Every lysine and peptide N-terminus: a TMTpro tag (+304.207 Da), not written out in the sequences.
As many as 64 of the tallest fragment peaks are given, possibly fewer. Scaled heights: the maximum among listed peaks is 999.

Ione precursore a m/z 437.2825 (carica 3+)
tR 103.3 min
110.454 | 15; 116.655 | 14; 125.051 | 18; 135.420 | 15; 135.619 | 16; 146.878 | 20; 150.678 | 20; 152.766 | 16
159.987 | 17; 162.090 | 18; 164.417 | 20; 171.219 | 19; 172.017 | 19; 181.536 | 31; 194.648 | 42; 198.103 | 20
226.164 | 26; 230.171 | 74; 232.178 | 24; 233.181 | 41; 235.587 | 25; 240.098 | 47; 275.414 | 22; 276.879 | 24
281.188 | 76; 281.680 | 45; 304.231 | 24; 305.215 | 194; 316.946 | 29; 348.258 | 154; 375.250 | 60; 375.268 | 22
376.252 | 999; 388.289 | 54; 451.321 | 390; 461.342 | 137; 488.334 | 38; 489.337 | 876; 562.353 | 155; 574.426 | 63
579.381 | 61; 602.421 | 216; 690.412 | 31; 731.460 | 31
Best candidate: ALLEGAK 0.25; else ALELGAK 0.20; else ALEIGAK 0.20; else something unlisted 0.35
Observed mass: 1308.826 Da
Peaks accounted for (first sequence): y1+ 451.321 | y1++ 226.164 | y3+ 579.381 | b1+ 376.252 | b2+ 489.337 | b3+ 602.421 | b4+ 731.460 | y3-NH3+ 562.353 | y3-NH3++ 281.680 | y4-H2O+ 690.412 | a1+ 348.258 | a2+ 461.342 | a3+ 574.426 | tag ion 305.215

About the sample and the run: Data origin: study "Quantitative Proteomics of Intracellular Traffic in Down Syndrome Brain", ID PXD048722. This one is from Mus musculus. Sample details: strain: Ts65Dn x B6C3F1 offspring; material: cerebral cortex synaptic fraction; extract: Triton-insoluble synaptic fraction. The digesting enzyme was trypsin. Acquisition instrument: Orbitrap Fusion.